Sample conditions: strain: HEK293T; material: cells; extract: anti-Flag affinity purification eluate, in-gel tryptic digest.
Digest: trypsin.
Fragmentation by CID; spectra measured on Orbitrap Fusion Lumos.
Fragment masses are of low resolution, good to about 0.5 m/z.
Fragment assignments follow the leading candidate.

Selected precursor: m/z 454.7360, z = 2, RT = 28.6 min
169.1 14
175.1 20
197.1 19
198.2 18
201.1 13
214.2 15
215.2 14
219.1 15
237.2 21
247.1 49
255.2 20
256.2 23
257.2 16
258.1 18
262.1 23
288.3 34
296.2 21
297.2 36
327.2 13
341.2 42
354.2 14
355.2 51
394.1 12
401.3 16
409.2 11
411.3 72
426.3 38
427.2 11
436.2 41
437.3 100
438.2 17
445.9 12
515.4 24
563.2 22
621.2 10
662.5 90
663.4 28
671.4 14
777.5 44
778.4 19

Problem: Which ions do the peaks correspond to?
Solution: 175.1: y1, 288.3: y2, 401.3: y3, 515.4: y4, 662.5: y5, 777.5: y6, 247.1: b2, 394.1: b3, 621.2: b5, 219.1: a2, 445.9: precursor-H2O++, 663.4: y5 iso1, 778.4: y6 iso1

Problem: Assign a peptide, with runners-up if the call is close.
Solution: MDFNIIR
Estimated probability: 0.99

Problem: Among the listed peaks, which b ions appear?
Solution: b2, b3 and b5.

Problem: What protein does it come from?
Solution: Isoleucine--tRNA ligase, cytoplasmic (IARS1, P41252), residues 337 to 343.

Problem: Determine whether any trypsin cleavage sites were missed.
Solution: None were missed.